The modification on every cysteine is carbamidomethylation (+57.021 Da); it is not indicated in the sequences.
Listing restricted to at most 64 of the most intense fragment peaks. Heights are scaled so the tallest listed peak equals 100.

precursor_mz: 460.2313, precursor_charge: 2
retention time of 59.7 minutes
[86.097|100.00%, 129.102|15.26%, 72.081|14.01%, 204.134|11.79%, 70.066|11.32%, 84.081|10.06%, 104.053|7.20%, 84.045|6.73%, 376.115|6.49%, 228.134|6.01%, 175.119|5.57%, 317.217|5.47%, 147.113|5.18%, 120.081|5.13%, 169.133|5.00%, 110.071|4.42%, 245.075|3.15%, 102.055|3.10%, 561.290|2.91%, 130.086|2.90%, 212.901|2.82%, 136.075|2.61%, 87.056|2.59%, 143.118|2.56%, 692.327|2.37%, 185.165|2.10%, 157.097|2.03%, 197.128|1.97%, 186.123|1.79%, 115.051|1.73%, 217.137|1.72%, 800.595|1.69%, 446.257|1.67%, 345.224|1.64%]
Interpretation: GGLMDELGK
Match probability: 0.99
PTMs: none; Precursor error: -0.0 ppm; Bond coverage: 7 of 8; Stretches of unproven order: none
Assignments: y1 (147.113), y2 (204.134), y3 (317.217), y4 (446.257), y5 (561.290), y6 (692.327), b2 (115.051), b3 (228.134), y1-H2O (129.102), y1-NH3 (130.086), y2-H2O (186.123), a2 (87.056), internal-DE (245.075), internal-MDE (376.115), imm. E-H2O (84.045), imm. K-NH3 (84.081), imm. L/I (86.097), imm. E (102.055), imm. M (104.053)

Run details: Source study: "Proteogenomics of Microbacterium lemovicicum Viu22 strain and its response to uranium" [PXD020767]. Material from Microbacterium sp. LEw-1055 was analysed. Conditions of this sample: strain: Viu22. The digesting enzyme was trypsin. The data come from Q Exactive HF.